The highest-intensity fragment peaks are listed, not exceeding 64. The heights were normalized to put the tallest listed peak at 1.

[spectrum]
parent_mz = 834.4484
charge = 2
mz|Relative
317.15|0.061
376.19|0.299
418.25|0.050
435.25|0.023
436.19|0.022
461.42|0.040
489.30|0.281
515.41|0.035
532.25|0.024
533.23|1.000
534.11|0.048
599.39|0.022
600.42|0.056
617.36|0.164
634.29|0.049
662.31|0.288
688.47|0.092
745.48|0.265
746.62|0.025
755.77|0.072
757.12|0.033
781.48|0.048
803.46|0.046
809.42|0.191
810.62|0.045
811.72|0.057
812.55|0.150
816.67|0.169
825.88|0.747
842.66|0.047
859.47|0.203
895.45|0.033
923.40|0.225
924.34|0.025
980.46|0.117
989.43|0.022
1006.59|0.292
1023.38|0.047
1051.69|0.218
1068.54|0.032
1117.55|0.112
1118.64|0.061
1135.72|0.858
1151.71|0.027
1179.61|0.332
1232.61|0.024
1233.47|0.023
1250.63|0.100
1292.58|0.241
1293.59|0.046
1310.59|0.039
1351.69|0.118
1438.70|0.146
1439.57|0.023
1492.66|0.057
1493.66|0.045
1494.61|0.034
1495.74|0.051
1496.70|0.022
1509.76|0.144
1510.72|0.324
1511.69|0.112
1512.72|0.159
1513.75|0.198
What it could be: {"(tmt)-M(ox)REIC(cam)DELK(tmt)": "40%"}
Measured neutral mass: 1666.882 Da
Interpreted peaks: 376.19 is y1; 489.30 is y2; 1006.59 is y6; 1135.72 is y7; 533.23 is b2; 662.31 is b3; 1179.61 is b7; 1292.58 is b8; 600.42 is y3-H2O; 989.43 is y6-NH3; 1117.55 is y7-H2O; 515.41 is b2-H2O; 634.29 is a3; 825.88 is p-H2O^2; 534.11 is b2+i; 1293.59 is b8+i

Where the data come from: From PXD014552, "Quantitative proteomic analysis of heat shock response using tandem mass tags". In terms of species, the sample is from Saccharomyces cerevisiae. Conditions of this sample: run type: fraction series; method: TMT 2-plex, multinotch SPS-MS3, Orbitrap Fusion; fraction: super-fraction 11. Fragment tolerance: 0.5 m/z.